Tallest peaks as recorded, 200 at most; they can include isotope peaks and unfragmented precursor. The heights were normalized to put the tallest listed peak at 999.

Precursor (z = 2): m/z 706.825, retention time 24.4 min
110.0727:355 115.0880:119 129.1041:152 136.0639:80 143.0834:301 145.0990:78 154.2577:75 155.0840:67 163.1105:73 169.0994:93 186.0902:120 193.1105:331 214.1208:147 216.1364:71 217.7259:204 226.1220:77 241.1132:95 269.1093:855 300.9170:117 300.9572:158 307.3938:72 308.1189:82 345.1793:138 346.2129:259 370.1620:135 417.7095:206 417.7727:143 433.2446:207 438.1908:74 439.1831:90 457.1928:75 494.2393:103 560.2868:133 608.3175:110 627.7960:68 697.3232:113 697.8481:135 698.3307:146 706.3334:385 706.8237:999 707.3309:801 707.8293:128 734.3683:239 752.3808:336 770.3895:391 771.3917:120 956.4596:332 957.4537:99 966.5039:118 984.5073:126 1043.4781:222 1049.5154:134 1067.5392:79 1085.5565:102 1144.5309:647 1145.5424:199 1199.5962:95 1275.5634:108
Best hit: HMTSPSPDGEGAAR
Est. probability: 90%
Formula: C56H89N19O22S | Bond coverage: 5 of 13 | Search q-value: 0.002 | Neutral mass: 1411.635 Da | Residues the ladder does not order: P5-D8, G9-R14
Peak labels: 706.8237 (parent++); 269.1093 (b2); 707.3309 (parent++ M+1); 1144.5309 (y12); 110.0727 (imm. H); 956.4596 (y10); 1043.4781 (y11); 1145.5424 (y12 M+1); 370.1620 (b3); 560.2868 (y6); 707.8293 (parent++ M+2); 1275.5634 (y13); 241.1132 (a2); 439.1831 (b4-H2O); 457.1928 (b4)

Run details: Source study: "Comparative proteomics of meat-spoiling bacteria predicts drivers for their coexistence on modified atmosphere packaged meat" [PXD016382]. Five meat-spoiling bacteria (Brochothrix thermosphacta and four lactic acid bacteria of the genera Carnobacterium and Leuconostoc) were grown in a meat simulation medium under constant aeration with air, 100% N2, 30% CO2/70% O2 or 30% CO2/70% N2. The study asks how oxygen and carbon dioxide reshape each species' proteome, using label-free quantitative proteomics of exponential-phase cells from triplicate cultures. Recorded for this sample: material: bacterial cells; medium: meat simulation medium; time: exponential growth phase. Proteins were proteolysed with trypsin. Instrument used: Q Exactive HF-X. Fragmentation used: HCD.